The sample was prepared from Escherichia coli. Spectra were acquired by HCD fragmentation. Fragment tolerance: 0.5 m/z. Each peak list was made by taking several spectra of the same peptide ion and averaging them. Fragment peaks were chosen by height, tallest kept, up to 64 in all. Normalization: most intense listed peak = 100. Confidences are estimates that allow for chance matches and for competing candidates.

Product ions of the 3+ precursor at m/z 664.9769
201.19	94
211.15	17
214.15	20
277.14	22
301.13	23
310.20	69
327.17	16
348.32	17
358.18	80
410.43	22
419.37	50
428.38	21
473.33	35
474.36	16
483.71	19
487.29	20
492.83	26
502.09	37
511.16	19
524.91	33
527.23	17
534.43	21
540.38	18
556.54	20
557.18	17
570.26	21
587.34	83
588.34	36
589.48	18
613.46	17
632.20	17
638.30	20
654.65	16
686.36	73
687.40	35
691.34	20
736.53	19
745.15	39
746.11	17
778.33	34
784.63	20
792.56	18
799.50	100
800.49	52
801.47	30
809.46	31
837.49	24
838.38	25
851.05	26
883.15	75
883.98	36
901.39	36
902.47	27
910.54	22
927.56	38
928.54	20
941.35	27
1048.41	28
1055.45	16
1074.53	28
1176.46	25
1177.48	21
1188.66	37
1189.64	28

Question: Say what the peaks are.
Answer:
y2	310.20
y3	473.33
y4	587.34
y5	686.36
y6	799.50
y7	927.56
y8	1074.53
y9	1188.66
y11 2+	745.15
y12 2+	809.46
y13 2+	883.15
y7-NH3	910.54
b2-H2O	211.15
b3-H2O	358.18
b4-H2O	487.29
b8-H2O 2+	524.91
a2	201.19
y4 iso1	588.34
y5 iso1	687.40
y6 iso1	800.49
y7 iso1	928.54
y9 iso1	1189.64

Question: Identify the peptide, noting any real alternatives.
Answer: EVM[+15.9949]EYHNFQLVNYYK (confidence 99%)

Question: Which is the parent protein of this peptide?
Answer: Adenylosuccinate synthetase (purA, P0A7D4), residues 164 to 178.

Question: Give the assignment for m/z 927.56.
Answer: mz=927.56; ion=y7; description=the last 7 residues (QLVNYYK), charge 1+

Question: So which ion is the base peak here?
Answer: You are looking at y6 at m/z 799.50, which corresponds to the last 6 residues (LVNYYK), charge 1+.